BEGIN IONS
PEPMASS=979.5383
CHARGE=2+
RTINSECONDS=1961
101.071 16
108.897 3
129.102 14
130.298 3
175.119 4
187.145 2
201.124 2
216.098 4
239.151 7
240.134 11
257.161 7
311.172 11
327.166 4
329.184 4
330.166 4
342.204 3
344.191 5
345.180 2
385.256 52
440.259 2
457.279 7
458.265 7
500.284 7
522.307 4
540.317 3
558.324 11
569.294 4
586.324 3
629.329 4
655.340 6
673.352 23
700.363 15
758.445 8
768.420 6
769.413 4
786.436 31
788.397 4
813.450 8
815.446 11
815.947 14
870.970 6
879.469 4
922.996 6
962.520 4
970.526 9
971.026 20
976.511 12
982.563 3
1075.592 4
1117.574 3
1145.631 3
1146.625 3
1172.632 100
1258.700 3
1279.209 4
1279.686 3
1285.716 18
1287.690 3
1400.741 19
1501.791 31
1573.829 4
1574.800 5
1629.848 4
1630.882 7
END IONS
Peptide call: LSQKTDLPVYIAEDPLR - firm, 99%
PTMs: none
Formula: C88H144N22O28
Calculated mass: 1957.0520 Da
Mass error: +5.1 ppm
Intensity explained: 84%
Bond coverage: 15 of 16
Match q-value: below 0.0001
Source protein: Cell shape-determining protein MreB (mreB, F0RCD1)
Neutral mass: 1957.062 Da
Ions assigned:
  1172.632 y10
  385.256 y3
  786.436 b7
  1501.791 y13
  673.352 b6
  971.026 parent-NH3²⁺
  1400.741 y12
  1285.716 y11
  101.071 immonium Q
  700.363 y6
  815.947 y14²⁺+i
  976.511 y8
  815.446 y14²⁺
  311.172 b3-H2O
  558.324 b5
  970.526 parent-H2O²⁺
  813.450 y7
  758.445 a7
  500.284 y4
  457.279 b4
  257.161 int. QK
  870.970 y15-NH3²⁺
  768.420 b7-H2O
  655.340 b6-H2O
  922.996 y16²⁺
  344.191 int. SQK
  175.119 y1
  769.413 b7-NH3
  879.469 y15²⁺
  329.184 b3
  330.166 int. TDL
  1075.592 y9
  216.098 int. SQ
  629.329 y5
  327.166 int. KTD-H2O
  1573.829 b14
  1258.700 b11
  540.317 b5-H2O
  982.563 b9
  1146.625 b10+i
  1145.631 b10
  201.124 b2
  345.180 int. KTD

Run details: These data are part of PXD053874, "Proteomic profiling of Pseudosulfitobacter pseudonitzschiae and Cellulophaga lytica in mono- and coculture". The study covers Cellulophaga lytica and Pseudosulfitobacter pseudonitzschiae. Experimental condition: material: cells from agar colonies; medium: RMAR agar (1.2% agar). The enzyme used for digestion was trypsin. The instrument was Orbitrap Exploris 480, and the fragmentation method was HCD.